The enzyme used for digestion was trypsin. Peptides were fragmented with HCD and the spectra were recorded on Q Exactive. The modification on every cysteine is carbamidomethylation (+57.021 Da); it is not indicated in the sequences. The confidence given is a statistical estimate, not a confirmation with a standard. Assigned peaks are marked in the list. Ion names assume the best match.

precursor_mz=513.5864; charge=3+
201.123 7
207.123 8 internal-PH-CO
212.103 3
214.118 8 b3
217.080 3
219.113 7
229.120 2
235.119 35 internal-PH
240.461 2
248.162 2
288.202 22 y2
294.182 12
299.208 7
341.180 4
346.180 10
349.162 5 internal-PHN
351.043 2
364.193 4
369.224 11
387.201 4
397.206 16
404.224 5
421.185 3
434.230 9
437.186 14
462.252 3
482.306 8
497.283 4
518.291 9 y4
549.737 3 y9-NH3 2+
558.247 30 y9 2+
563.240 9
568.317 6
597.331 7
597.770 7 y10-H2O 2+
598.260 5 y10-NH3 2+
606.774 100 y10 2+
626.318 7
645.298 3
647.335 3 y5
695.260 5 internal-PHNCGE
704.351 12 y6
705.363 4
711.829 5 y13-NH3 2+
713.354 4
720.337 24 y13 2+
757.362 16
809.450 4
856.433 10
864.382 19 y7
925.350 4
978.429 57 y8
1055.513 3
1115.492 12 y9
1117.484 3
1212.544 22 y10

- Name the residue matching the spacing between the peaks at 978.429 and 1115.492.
  The distance between the peaks is 137.063, which fits the residue mass of histidine (H), 137.059.

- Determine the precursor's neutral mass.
  The calculation (m/z − 1.00728) × 3 returns 1537.737 Da.

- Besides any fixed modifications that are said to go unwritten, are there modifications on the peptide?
  No.

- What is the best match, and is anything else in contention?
  VGGIPHNCGETELR
Match probability: 99%

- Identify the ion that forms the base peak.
  At m/z 606.774: y10 2+, corresponding to the last 10 residues (PHNCGETELR), charge 2+.

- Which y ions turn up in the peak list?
  y2, y4, y5, y6, y7, y8, y9, y10 and y13.

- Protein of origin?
  DAZ-associated protein 1 (DAZAP1, Q96EP5), residues 117 to 130.